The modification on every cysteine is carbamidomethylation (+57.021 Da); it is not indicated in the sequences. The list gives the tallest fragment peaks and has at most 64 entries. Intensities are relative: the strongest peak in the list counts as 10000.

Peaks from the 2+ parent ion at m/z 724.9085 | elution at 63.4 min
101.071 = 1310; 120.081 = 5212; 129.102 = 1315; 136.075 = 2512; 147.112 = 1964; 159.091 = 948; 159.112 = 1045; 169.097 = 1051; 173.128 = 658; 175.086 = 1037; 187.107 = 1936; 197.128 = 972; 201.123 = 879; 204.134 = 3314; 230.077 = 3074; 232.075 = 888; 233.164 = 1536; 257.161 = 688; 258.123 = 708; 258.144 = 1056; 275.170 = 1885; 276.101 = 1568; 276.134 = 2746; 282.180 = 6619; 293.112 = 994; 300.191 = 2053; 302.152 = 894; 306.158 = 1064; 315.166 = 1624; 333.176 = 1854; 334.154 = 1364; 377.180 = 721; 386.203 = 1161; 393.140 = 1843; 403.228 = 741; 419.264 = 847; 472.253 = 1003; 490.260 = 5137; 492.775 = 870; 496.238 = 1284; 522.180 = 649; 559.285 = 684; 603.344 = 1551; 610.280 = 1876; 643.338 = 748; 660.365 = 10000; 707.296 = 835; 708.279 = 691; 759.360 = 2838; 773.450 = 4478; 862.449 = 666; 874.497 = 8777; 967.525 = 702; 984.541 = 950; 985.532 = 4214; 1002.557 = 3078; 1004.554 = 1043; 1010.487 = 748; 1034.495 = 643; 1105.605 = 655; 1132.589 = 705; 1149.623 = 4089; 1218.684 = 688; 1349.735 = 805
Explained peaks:
* 147.112 = y1+ +K
* 275.170 = y2+ +Q
* 403.228 = y3+ +Q
* 490.260 = y4+ +S
* 603.344 = y5+ +L
* 660.365 = y6+ +G
* 773.450 = y7+ +I
* 874.497 = y8+ +T
* 1002.557 = y9+ +Q
* 1149.623 = y10+ +F
* 1349.735 = y12+ +SL
* 187.107 = b2+ +VS
* 300.191 = b3+ +L
* 129.102 = y1-H2O+
* 257.161 = y2-H2O+
* 258.144 = y2-NH3+
* 386.203 = y3-NH3+
* 472.253 = y4-H2O+
* 643.338 = y6-NH3+
* 984.541 = y9-H2O+
* 985.532 = y9-NH3+
* 492.775 = y9-H2O++
* 1132.589 = y10-NH3+
* 169.097 = b2-H2O+
* 282.180 = b3-H2O+
* 159.112 = a2+
* 173.128 = int(SL-CO)
* 201.123 = int(SL)
* 276.134 = int(FQ)
* 377.180 = int(FQT)
* 101.071 = imm. Q
* 120.081 = imm. F
Rank 1: VSLFQTIGLSQQK (0.99)
Calculated mass: 1447.8035 Da
Mass error: -0.7 ppm
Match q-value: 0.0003
From protein: Probable glutamine--tRNA ligase (LOC116306845, A0A6P8J047)
Stretches of unproven order: none

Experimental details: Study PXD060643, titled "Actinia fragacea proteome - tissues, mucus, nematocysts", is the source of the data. organism=Actinia fragacea. Recorded for this sample: material: nematocysts; extract: SDT buffer protein extract, trypsin digest. enzyme=trypsin. Measured on Q Exactive HF.